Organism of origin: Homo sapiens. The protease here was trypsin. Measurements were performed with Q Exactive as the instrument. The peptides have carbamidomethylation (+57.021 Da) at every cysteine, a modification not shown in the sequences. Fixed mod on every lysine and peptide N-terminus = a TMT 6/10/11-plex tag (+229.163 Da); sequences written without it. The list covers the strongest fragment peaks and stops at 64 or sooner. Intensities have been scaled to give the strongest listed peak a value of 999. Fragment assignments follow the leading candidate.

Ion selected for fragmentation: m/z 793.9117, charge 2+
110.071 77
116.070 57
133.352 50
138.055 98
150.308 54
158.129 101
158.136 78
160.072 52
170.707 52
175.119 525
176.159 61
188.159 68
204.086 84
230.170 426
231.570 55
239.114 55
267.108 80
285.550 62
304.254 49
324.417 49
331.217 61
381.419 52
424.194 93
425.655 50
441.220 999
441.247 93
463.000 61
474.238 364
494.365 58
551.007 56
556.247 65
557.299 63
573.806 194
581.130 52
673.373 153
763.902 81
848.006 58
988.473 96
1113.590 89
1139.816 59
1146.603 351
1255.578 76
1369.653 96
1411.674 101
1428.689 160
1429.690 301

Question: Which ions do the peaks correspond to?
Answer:
110.071  imm(H)
175.119  y1
230.170  cleaved tag
239.114  internal HE-CO
267.108  internal HE
331.217  a1
424.194  y3-NH3
441.220  y3
474.238  b2
556.247  y4
557.299  y7^2+
573.806  b6^2+
673.373  internal DAKE
1113.590  y7
1146.603  b6

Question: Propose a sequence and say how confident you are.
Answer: EDAKEDHER (strong)

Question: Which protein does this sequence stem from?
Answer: Nuclear pore complex protein Nup107 (NUP107, P57740), residues 834 to 842.